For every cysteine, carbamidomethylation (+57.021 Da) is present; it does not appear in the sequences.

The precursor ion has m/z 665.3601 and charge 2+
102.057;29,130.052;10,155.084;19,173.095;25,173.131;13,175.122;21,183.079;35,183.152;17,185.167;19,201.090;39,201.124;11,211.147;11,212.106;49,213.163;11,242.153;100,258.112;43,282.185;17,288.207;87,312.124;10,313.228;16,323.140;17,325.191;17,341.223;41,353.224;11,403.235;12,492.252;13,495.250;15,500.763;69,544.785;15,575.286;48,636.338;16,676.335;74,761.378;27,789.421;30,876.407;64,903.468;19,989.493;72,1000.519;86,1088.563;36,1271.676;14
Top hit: GAIVIDNTSHFR (90%)
Theoretical neutral mass: 1328.6837 Da
Precursor mass error: +16.5 ppm
Bonds covered: 5 of 11
From protein: Aspartate-semialdehyde dehydrogenase (asd, A0A1D2LWF2)
Peaks accounted for: y1 (175.122), b3 (242.153), a4 (313.228), b4 (341.223), y8++ (495.250), y9++ (544.785), y6 (761.378), y7 (876.407), y8 (989.493), y9 (1088.563)
Further peaks fit a co-eluting peptide: EAEPNLTGDDIR (2+, m/z 665.33): b2 (201.090), y2 (288.207), y3 (403.235), y5 (575.286), y6 (676.335), y7 (789.421), y8 (903.468), y9 (1000.519)

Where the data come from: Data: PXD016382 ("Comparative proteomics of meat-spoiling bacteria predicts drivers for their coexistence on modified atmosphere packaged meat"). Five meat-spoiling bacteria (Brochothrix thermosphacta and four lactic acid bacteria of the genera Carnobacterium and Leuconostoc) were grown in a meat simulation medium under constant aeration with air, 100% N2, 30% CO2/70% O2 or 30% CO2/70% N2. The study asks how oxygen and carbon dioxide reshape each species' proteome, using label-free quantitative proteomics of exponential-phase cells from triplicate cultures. Experimental condition: material: bacterial cells; medium: meat simulation medium; time: exponential growth phase. The proteins were cleaved with trypsin. Acquisition details: instrument Q Exactive HF-X, fragmentation HCD.